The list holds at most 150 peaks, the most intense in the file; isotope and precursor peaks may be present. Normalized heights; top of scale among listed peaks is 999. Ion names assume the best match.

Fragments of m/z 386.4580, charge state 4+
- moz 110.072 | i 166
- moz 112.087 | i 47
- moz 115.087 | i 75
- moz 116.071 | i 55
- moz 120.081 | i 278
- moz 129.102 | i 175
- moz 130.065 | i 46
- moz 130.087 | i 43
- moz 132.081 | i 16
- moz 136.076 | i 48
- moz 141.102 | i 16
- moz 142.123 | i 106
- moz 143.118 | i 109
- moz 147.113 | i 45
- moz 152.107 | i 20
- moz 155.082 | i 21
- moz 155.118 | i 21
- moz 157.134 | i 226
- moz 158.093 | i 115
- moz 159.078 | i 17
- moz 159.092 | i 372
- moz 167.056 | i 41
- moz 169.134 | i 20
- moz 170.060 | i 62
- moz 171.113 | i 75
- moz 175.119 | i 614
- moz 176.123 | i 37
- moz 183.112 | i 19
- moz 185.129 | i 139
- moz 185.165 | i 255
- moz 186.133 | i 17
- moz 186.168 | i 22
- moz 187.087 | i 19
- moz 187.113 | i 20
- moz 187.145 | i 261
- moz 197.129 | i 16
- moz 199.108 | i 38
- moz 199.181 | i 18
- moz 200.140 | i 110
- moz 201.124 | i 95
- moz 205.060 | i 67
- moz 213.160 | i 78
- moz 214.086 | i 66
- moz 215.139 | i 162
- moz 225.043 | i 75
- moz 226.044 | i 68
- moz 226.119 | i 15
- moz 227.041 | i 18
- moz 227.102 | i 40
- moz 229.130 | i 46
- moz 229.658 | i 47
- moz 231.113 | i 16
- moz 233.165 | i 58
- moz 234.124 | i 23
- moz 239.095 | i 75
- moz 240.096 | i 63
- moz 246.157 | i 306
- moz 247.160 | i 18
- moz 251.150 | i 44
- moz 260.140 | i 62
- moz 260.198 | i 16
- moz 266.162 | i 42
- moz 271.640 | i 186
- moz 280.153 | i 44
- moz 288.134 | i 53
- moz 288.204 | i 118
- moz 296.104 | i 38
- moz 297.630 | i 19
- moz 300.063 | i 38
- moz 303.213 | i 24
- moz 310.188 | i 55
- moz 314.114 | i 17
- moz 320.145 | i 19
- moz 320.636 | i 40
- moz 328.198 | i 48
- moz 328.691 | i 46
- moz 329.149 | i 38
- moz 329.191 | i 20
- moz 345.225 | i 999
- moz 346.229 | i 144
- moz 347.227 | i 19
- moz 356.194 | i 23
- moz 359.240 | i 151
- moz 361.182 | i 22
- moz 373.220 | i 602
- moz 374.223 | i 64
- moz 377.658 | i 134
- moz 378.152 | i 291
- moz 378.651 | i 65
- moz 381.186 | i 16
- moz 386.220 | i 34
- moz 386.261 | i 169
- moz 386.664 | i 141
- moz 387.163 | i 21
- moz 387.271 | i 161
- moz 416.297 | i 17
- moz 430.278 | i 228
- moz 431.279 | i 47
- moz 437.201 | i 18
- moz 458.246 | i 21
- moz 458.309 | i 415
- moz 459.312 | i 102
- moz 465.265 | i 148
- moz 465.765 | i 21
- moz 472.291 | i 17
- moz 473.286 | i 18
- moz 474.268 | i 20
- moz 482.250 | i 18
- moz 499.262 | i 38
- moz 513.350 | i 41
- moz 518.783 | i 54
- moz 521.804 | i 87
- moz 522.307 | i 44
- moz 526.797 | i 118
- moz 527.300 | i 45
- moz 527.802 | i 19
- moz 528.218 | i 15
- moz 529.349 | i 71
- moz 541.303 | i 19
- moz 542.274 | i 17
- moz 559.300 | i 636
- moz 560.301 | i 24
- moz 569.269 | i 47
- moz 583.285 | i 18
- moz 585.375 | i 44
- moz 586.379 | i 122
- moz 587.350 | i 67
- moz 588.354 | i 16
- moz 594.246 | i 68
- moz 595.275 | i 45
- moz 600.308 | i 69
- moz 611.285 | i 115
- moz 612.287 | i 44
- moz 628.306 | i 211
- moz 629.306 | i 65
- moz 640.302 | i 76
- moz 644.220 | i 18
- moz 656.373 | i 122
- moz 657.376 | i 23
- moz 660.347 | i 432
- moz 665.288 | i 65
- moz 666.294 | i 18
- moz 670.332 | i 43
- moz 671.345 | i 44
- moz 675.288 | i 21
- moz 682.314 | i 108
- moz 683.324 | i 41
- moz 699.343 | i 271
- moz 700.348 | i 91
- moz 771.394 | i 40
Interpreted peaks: y1 +R = 175.119; y2 +A = 246.157; y3 +L = 359.240; y4 +A = 430.278; y6 +PE = 656.373; y6²⁺ = 328.691; y7 +D = 771.394; y9²⁺ +HK = 518.783; b2 +VI = 213.160; y1-NH3 = 158.093; y2-NH3 = 229.130; a2 = 185.165; int HKD = 381.186; Imm-H = 110.072; Imm-R-NH3 = 112.087; Imm-F = 120.081; y1 iso1 = 176.123; a2 iso1 = 186.168; y2 iso1 = 247.160; y6²⁺ iso1 = 329.191; y4 iso1 = 431.279; y6 iso1 = 657.376
Call: VIFM[Oxidation]HKDPEALAR
Conf.: 0.99
Mods: oxidation on M4; Chemical formula: C69H111N19O19S; Residues the ladder does not order: V1-I2, F3-M4, H5-K6, P8-E9

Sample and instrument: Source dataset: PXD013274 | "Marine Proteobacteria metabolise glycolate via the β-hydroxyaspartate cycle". The specimen is from Paracoccus denitrificans PD1222. Sample conditions: strain: PD1222; material: cells; time: mid-exponential phase; extract: SDS lysate, tryptic peptides (SP3). The protease used was trypsin. The data come from Q Exactive.